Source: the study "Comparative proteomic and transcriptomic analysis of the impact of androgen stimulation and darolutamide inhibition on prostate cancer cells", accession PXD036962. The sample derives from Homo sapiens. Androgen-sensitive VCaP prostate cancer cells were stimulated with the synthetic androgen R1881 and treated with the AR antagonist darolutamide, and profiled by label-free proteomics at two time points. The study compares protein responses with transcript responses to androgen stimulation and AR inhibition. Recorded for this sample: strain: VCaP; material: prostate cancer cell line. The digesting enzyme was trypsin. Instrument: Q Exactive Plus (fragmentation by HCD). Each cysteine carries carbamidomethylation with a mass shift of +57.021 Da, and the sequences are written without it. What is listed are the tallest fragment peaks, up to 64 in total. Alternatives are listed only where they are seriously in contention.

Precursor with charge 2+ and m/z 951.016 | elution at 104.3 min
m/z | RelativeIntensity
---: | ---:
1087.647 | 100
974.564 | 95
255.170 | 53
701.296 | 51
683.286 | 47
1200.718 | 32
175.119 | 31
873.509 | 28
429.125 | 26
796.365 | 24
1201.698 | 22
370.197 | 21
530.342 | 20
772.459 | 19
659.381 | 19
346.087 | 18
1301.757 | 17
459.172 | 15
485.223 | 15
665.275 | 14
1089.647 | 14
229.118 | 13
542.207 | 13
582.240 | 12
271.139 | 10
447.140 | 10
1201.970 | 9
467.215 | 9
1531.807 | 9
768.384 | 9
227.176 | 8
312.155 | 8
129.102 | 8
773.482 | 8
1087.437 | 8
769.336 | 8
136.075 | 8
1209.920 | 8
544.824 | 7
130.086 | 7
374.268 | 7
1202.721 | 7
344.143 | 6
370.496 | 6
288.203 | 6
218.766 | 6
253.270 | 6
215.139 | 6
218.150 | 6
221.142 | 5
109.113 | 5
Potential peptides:
- [Formyl]-ILDDDTIITTLENLKR | 85%
Modifications: formylation on the N-terminus
Theoretical neutral mass: 1900.0153 Da
Bond coverage: 12 of 15
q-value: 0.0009
Taxon: Homo sapiens
Precursor neutral mass: 1900.017 Da
Residues whose order the peaks leave open: I1-L2, N13-K15
Ions assigned: 175.119 = y1+, 215.139 = int TI, 227.176 = a2+, 229.118 = int LD, 255.170 = b2+, 344.143 = int LDD, 346.087 = int DDD, 370.197 = b3+, 459.172 = int LDDD, 467.215 = b4-H2O+, 485.223 = b4+, 530.342 = y4+, 582.240 = b5-H2O+, 659.381 = y5+, 683.286 = b6-H2O+, 701.296 = b6+, 772.459 = y6+, 796.365 = b7-H2O+, 873.509 = y7+, 974.564 = y8+, 1087.647 = y9+, 1200.718 = y10+, 1301.757 = y11+, 1531.807 = y13+